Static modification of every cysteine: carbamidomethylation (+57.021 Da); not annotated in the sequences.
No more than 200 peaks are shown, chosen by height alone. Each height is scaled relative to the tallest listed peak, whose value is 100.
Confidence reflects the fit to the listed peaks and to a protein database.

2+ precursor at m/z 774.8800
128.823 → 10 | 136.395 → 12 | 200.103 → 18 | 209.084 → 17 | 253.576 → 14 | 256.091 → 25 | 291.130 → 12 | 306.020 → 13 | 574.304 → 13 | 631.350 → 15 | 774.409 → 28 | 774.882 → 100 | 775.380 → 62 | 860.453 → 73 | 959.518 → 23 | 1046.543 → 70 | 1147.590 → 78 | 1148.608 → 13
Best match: DSAQTSVTQAQREK (prob. 90%)
Modifications: none; Mass error: -5.5 ppm; Explained intensity: 80%; Backbone bonds with an ion: 5 of 13; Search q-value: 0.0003; Protein: Nuclear mitotic apparatus protein 1 (NUMA1, Q14980); Species: Homo sapiens; Precursor neutral mass: 1547.745 Da; Stretches of unproven order: D1-Q4, T8-Q9, A10-K14
Ions assigned:
200.103 → internal AQ
256.091 → b3-H2O
574.304 → y10(2+)
631.350 → y5
774.882 → prec(2+)
775.380 → prec(2+) M+1
860.453 → y7
959.518 → y8
1046.543 → y9
1147.590 → y10

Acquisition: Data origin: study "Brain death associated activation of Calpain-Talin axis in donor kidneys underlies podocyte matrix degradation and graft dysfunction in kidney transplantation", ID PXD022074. Source species: Homo sapiens. Recorded for this sample: run type: fraction series; material: kidney cortex biopsy, pooled; fraction: gel slice 04. Digestion was done with trypsin. Source instrument: Q Exactive HF.